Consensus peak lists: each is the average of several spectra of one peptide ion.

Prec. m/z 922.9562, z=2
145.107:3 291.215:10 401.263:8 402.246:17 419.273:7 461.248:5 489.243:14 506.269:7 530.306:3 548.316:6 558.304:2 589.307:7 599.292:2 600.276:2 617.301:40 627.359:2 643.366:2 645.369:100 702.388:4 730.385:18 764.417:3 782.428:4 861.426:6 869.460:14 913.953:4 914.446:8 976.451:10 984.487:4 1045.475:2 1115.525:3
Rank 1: [+144.1021]-ESQQLMDSHPEQK[+144.1021]
Estimated confidence: 99%
Bond coverage: 10 of 12; Order taken from the database: E1-Q3
Fragment assignments:
* 145.107 = tag ion
* 291.215 = y1
* 401.263 = y2-H2O
* 402.246 = y2-NH3
* 419.273 = y2
* 461.248 = a3
* 489.243 = b3
* 530.306 = y3-H2O
* 548.316 = y3
* 589.307 = a4
* 599.292 = b4-H2O
* 600.276 = b4-NH3
* 617.301 = b4
* 627.359 = y4-H2O
* 645.369 = y4
* 702.388 = a5
* 730.385 = b5
* 764.417 = y5-H2O
* 782.428 = y5
* 861.426 = b6
* 869.460 = y6
* 913.953 = p-H2O(2+)
* 914.446 = p-NH3(2+)
* 976.451 = b7
* 984.487 = y7
* 1045.475 = b8-H2O
* 1115.525 = y8

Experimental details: The sample analysed here came from Plasmodium falciparum. The peptide ions were fragmented by HCD.